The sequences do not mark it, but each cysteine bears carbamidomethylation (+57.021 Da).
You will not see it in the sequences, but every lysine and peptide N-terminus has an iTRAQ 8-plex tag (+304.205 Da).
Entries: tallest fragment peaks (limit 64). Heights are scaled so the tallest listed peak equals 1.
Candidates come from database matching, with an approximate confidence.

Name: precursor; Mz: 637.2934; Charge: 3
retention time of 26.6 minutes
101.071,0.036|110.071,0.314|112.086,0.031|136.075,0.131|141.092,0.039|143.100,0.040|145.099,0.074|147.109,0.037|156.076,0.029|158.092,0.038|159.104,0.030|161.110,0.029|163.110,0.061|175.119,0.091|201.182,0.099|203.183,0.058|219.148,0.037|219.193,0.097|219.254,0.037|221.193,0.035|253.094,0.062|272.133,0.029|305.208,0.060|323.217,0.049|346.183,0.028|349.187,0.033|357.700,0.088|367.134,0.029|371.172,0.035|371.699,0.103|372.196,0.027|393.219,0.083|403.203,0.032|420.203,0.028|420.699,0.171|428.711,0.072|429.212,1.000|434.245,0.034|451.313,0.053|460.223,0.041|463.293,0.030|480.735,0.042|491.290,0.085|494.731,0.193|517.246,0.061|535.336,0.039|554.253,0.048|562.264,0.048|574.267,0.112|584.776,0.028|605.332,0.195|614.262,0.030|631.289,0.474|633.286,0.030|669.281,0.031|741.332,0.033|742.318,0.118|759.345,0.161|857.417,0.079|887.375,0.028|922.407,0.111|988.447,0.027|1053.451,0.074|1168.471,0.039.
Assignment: WNHDMYQGGGGGGGGR
Match probability: 0.99
Could also be: none
Modifications: only the fixed ones
Monoisotopic mass: 1908.8592 Da
Precursor error: -0.5 ppm
Cleavages seen: 13 of 15
Protein's organism: Penaeus vannamei
Observed mass: 1908.858 Da
Order not shown by the fragments: none
Ion assignments:
m/z 101.07: imm Q
m/z 110.07: imm H
m/z 112.09: imm R-NH3
m/z 136.08: imm Y
m/z 158.09: y1-NH3
m/z 175.12: y1
m/z 253.09: internal HD
m/z 272.13: y3-NH3
m/z 346.18: y4
m/z 367.13: internal NHD
m/z 371.70: b3^2
m/z 403.20: y5
m/z 420.20: b4-H2O^2
m/z 420.70: b4-NH3^2
m/z 429.21: b4^2
m/z 460.22: y6
m/z 463.29: a1
m/z 491.29: b1
m/z 494.73: b5^2
m/z 517.25: y7
m/z 574.27: y8
m/z 605.33: b2
m/z 614.26: y9-NH3
m/z 631.29: y9
m/z 742.32: y10-NH3
m/z 759.35: y10
m/z 857.42: b4
m/z 922.41: y11
m/z 1053.45: y12
m/z 1168.47: y13

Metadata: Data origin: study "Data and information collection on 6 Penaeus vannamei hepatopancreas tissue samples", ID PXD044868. Sample: Penaeus vannamei. Recorded for this sample: material: hepatopancreas; treatment: white spot syndrome virus infection; time: 12 h post infection. Enzyme used for proteolysis: trypsin. Data were collected on Q Exactive HF.